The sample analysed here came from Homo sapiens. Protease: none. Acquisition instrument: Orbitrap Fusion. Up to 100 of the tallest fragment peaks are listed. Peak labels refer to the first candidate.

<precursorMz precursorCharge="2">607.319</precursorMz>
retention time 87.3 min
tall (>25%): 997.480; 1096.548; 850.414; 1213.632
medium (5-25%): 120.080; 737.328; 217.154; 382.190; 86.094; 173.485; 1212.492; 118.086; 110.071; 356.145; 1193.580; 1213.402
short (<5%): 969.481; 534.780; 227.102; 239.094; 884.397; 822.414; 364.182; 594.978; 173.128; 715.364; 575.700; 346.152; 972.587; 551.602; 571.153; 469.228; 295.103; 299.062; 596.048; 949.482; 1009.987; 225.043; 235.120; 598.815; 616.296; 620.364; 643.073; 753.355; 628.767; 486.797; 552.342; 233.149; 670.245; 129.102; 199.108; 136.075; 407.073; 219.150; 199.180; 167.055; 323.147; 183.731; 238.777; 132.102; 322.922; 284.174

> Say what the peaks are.
118.086: y1 +V, 217.154: y2 +V, 382.190: b3 +LMH, 737.328: b6 +PEE, 850.414: b7 +L, 997.480: b8 +F, 1096.548: b9 +V, 364.182: b3-H2O, 822.414: a7, 969.481: a8, 1213.632: parent, 199.108: internal PE-CO, 227.102: internal PE, 235.120: internal HP, 356.145: internal PEE, 469.228: internal PEEL, 616.296: internal PEELF, 715.364: internal PEELFV, 86.094: immonium L/I, 110.071: immonium H, 120.080: immonium F

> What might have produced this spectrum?
LMHPEELFVV (very strong, 98%)

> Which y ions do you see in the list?
y1 and y2.

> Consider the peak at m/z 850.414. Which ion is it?
The identity of the m/z 850.414 peak is b7: the first 7 residues (LMHPEEL), charge 1+.